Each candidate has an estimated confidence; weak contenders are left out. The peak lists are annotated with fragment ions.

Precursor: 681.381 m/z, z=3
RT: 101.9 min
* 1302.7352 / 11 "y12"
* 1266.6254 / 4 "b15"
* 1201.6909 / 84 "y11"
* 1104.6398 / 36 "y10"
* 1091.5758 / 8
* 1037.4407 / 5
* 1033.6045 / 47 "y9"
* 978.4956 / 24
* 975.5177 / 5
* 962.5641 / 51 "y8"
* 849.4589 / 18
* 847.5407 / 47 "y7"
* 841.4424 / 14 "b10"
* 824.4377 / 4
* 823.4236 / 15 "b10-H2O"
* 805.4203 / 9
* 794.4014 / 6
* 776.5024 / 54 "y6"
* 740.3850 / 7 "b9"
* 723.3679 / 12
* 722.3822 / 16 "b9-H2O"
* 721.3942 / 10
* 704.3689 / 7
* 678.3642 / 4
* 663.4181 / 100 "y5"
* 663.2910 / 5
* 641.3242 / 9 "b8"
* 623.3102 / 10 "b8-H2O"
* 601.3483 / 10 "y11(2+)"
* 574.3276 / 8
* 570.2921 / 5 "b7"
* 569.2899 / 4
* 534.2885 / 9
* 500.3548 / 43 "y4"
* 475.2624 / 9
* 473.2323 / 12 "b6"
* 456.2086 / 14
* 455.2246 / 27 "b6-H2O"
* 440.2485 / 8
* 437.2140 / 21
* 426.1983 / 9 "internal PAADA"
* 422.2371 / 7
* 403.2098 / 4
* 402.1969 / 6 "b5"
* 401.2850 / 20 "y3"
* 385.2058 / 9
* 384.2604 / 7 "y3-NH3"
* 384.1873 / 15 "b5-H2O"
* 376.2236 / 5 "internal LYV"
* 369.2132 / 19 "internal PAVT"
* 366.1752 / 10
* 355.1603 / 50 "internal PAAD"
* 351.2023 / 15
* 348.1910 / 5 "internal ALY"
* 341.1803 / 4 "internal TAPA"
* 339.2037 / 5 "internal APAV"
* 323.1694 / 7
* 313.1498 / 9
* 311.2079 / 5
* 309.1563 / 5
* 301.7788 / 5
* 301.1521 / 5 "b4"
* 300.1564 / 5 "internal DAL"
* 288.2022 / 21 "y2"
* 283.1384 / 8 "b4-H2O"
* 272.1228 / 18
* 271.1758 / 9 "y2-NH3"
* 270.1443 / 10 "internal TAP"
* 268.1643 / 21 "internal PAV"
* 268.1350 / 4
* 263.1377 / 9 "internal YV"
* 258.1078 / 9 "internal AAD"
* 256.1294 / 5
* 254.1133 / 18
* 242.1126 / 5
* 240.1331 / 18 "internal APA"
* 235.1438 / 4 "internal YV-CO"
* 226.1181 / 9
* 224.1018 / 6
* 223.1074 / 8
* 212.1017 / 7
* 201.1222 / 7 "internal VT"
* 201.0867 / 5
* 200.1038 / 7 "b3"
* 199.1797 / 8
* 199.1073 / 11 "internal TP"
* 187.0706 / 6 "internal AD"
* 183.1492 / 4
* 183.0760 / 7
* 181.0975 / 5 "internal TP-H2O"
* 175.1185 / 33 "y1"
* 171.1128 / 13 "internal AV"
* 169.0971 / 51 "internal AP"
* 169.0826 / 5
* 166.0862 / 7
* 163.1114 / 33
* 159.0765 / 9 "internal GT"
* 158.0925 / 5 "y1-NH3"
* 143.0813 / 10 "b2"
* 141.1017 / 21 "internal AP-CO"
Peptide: AAGTTAPAVTPAADALYVLLR, 99%
Modified residues: none
Chemical formula: C92H152N24O28
Share of listed intensity explained: 72%
Backbone bonds with an ion: 19 of 20
Taxon: Mus musculus
Residues whose order the peaks leave open: none

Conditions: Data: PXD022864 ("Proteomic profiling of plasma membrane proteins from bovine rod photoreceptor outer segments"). Organisms in this study: Bos taurus and Mus musculus. The enzyme used for digestion was trypsin. Instrument: Q Exactive HF, HCD.